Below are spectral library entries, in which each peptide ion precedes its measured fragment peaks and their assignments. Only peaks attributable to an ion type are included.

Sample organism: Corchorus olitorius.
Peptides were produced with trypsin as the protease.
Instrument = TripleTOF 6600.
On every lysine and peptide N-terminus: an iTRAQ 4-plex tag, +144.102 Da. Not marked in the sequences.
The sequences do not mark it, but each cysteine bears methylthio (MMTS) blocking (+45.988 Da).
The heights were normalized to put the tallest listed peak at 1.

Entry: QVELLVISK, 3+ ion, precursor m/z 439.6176
273.17 | 0.17 = b1
291.21 | 0.33 = y1
372.23 | 0.06 = b2
378.24 | 1.00 = y2
491.33 | 0.28 = y3
501.27 | 0.90 = b3
586.37 | 0.05 = a4
590.40 | 0.05 = y4
614.36 | 0.48 = b4
699.45 | 0.04 = a5
727.44 | 0.12 = b5
826.52 | 0.02 = b6
Estimated confidence: 99%

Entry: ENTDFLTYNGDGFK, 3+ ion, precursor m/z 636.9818
173.06 | 0.04 = internal-GD
291.22 | 0.18 = y1
388.19 | 0.04 = b2
438.27 | 0.02 = y2
489.24 | 0.06 = b3
495.30 | 0.17 = y3
604.27 | 1.00 = b4
610.33 | 0.02 = y4
667.36 | 0.09 = y5
751.35 | 0.13 = b5
864.43 | 0.03 = b6
Estimated confidence: 99%

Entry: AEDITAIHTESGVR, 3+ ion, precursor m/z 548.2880
110.07 | 1.00 = H immonium
175.12 | 0.37 = y1
239.12 | 0.11 = internal-HT
384.20 | 0.16 = y7-H2O++
418.24 | 0.37 = y4
460.22 | 0.95 = b3
542.62 | 0.27 = precursor-NH3+++
573.31 | 0.54 = b4
630.33 | 0.16 = y6-H2O
648.33 | 0.96 = y6
656.33 | 0.49 = b5-H2O
674.34 | 0.16 = b5
727.38 | 0.63 = b6-H2O
745.38 | 0.32 = b6
767.37 | 0.16 = y7-H2O
785.38 | 0.37 = y7
858.48 | 0.11 = b7
1052.56 | 0.05 = y10-H2O
Estimated confidence: 99%